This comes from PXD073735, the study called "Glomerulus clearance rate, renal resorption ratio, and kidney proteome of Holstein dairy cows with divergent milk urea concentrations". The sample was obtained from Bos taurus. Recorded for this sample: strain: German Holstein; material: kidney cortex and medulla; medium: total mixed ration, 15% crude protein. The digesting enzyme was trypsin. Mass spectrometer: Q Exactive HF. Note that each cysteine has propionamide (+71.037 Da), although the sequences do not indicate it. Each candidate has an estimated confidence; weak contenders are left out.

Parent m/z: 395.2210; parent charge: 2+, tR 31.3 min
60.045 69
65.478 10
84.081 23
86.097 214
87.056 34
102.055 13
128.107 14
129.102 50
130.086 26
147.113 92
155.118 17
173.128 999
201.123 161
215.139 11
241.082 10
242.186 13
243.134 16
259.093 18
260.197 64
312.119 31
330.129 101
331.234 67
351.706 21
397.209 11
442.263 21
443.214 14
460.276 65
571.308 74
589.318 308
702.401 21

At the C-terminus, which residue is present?
Lysine (K)

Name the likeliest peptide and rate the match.
SLEEALK
Est. probability: 0.99

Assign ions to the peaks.
mz,ion
147.113,y1 +K
260.197,y2 +L
331.234,y3 +A
460.276,y4 +E
589.318,y5 +E
702.401,y6 +L
351.706,y6^2+
201.123,b2 +SL
129.102,y1-18
130.086,y1-17
242.186,y2-18
442.263,y4-18
571.308,y5-18
60.045,a1
173.128,a2
215.139,LE-28 internal
241.082,EE-18 internal
243.134,LE internal
259.093,EE internal
312.119,EEA-18 internal
330.129,EEA internal
443.214,LEEA internal
84.081,K-17 immonium
86.097,L/I immonium
102.055,E immonium

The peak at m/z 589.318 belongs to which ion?
m/z 589.318 is assigned as y5, that is, the last 5 residues (EEALK), charge 1+.

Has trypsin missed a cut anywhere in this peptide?
Count: 0.

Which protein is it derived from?
Prostaglandin reductase 1 (PTGR1, Q3SZJ4), residues 198 to 204; it is shared, with other genes numbering 1.